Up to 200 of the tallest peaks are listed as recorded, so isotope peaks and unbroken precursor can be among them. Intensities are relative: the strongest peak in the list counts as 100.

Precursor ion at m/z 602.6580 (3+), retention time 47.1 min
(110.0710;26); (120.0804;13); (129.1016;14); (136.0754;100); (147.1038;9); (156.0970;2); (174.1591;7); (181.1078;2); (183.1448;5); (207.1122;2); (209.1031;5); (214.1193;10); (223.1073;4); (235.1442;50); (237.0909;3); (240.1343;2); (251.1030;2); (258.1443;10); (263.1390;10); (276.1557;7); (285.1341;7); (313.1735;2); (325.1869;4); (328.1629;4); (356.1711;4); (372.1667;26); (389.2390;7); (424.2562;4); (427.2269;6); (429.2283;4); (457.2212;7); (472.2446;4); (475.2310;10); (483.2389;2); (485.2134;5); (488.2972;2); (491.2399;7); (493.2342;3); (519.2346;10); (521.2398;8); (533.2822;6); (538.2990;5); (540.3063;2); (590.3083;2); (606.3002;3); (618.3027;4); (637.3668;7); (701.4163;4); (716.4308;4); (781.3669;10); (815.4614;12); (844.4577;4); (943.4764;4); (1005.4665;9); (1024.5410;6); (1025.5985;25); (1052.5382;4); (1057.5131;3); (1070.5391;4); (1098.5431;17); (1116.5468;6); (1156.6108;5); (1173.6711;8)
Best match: YVYAHFPINVNVIEK, probability 0.90
Formula: C87H128N20O22; Theoretical neutral mass: 1804.9512 Da; Error: +0.5 ppm; Bond coverage: 6 of 14; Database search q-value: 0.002
Assignments: 136.0754 = imm(Y) | 235.1442 = a2+ | 110.0710 = imm(H) | 372.1667 = int. YAH | 1025.5985 = y9+ | 129.1016 = y1-H2O+ | 120.0804 = imm(F) | 815.4614 = y7+ | 781.3669 = b6+ | 258.1443 = y2-H2O+ | 214.1193 = int. NV | 519.2346 = int. YAHF | 263.1390 = b2+ | 276.1557 = y2+ | 285.1341 = int. HF | 389.2390 = y3+ | 637.3668 = int. PINVNV | 427.2269 = int. NVNV | 538.2990 = int. PINVN | 209.1031 = int. AH | 356.1711 = int. AHF | 701.4163 = y6+ | 328.1629 = int. NVN | 325.1869 = int. PIN | 424.2562 = int. PINV | 181.1078 = int. AH-CO

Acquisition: Proteolysis was carried out with trypsin.